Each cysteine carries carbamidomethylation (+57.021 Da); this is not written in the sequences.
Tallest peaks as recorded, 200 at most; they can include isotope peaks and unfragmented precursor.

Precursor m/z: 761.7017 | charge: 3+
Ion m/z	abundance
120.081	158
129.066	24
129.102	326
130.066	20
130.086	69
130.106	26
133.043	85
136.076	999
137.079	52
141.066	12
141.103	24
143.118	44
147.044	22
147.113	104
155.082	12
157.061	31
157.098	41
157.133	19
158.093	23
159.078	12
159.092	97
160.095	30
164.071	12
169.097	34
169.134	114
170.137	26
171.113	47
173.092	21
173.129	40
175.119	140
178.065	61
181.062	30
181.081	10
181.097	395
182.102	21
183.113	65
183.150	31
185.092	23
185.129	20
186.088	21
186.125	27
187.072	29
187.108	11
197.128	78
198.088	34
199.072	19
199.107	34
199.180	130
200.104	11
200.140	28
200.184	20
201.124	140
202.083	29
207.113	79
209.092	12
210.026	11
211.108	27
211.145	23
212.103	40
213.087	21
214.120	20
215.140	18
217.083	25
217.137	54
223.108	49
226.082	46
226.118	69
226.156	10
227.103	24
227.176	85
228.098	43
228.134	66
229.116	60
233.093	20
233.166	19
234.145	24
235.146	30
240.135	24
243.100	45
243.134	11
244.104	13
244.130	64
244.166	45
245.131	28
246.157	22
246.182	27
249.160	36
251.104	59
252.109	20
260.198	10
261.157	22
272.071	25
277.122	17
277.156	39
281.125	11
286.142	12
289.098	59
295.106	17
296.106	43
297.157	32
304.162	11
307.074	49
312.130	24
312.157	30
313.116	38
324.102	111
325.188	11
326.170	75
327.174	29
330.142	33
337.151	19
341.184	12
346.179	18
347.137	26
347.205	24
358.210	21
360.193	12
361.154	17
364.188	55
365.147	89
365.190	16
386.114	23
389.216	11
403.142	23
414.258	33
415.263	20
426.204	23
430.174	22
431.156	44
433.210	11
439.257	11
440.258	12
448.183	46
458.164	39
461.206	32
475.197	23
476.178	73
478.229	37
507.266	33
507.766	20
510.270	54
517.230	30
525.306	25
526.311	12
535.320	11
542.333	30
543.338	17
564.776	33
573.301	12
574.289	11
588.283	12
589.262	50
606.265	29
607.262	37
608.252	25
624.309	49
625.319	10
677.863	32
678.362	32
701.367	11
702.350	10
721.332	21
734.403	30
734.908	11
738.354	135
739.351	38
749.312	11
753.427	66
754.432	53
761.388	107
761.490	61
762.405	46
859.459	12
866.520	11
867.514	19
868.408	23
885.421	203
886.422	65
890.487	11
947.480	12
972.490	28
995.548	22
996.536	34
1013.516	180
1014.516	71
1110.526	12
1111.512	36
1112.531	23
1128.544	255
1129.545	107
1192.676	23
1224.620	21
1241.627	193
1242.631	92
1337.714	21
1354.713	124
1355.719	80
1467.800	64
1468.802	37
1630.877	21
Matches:
* YCQNSYLLIDKFNNYTAR, 99%
Monoisotopic mass: 2282.0790 Da
Precursor mass error: +1.9 ppm
Intensity explained: 42%
Bonds covered: 15 of 17
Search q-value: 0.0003
Protein's organism: Treponema denticola
Neutral mass: 2282.083 Da
Order taken from the database: Y1-C2, Q3-N4
Annotation: 120.081 -> imm(F), 133.043 -> imm(C(cam)), 136.076 -> imm(Y), 137.079 -> imm(Y) 13C, 158.093 -> y1-NH3, 175.119 -> y1, 246.157 -> y2, 296.106 -> a2, 312.130 -> internal QNS-H2O, 324.102 -> b2, 330.142 -> internal QNS, 346.179 -> internal SYL-H2O, 347.137 -> internal NSY-H2O, 347.205 -> y3, 364.188 -> internal SYL, 365.147 -> internal NSY, 365.190 -> internal SYL 13C, 403.142 -> internal CQN, 478.229 -> internal NSYL, 507.266 -> y8++, 507.766 -> y8++ 13C, 510.270 -> y4, 564.776 -> y9++, 624.309 -> y5, 677.863 -> y11++, 678.362 -> y11++ 13C, 721.332 -> y6-NH3, 734.403 -> y12++, 734.908 -> y12++ 13C, 738.354 -> y6, 739.351 -> y6 13C, 859.459 -> y14++, 885.421 -> y7, 886.422 -> y7 13C, 1013.516 -> y8, 1014.516 -> y8 13C, 1110.526 -> y9-H2O, 1111.512 -> y9-NH3, 1128.544 -> y9, 1129.545 -> y9 13C, 1241.627 -> y10, 1242.631 -> y10 13C, 1354.713 -> y11, 1355.719 -> y11 13C, 1467.800 -> y12, 1468.802 -> y12 13C, 1630.877 -> y13

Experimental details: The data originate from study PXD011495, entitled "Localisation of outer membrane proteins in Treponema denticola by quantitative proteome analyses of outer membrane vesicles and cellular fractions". Organism of origin: Treponema denticola ATCC 35405. The sample: strain: ATCC 35405. Digestion was done with trypsin. Measured on Q Exactive (HCD).